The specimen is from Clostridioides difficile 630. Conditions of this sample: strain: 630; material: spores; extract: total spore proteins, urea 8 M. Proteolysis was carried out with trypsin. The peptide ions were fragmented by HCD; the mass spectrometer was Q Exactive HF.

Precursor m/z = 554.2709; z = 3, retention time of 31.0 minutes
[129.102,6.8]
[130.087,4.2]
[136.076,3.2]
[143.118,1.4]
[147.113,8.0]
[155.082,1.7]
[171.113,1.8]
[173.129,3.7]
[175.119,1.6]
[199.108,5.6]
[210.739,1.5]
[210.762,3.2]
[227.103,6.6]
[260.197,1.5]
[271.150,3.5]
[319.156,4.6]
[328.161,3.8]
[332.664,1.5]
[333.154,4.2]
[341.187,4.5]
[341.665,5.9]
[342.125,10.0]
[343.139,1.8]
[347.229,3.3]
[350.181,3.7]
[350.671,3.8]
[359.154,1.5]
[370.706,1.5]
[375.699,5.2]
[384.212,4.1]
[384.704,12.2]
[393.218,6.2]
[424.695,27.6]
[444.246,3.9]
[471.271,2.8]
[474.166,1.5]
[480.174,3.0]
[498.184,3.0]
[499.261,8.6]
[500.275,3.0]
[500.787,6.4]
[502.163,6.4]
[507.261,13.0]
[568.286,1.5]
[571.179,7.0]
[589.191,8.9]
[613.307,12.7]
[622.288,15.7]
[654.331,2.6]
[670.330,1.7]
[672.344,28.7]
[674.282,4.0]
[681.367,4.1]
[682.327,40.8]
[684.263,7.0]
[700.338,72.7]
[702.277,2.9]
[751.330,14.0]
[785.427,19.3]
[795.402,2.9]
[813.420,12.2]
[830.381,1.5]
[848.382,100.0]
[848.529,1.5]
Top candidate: GGRVENSIPEDC[Carbamidomethyl]SIK
Match probability: 99%
Mods: carbamidomethylation on C12
Calculated mass: 1659.7886 Da
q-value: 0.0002
Organism: Clostridioides difficile
Order not fixed by the main ion series: G1-R3, V4-E5
Peaks accounted for: 129.102 [y1-H2O], 130.087 [y1-NH3], 147.113 [y1], 199.108 [PE-CO internal], 227.103 [PE internal], 260.197 [y2], 271.150 [b3], 341.665 [b7-H2O++], 347.229 [y3], 350.671 [b7++], 424.695 [y7++], 471.271 [a5], 499.261 [b5], 502.163 [PEDC[Carbamidomethyl] internal], 507.261 [y4], 589.191 [PEDC[Carbamidomethyl]S internal], 613.307 [b6], 622.288 [y5], 672.344 [a7], 682.327 [b7-H2O], 700.338 [b7], 702.277 [PEDC[Carbamidomethyl]SI internal], 751.330 [y6], 785.427 [a8], 813.420 [b8], 830.381 [y7-H2O], 848.382 [y7]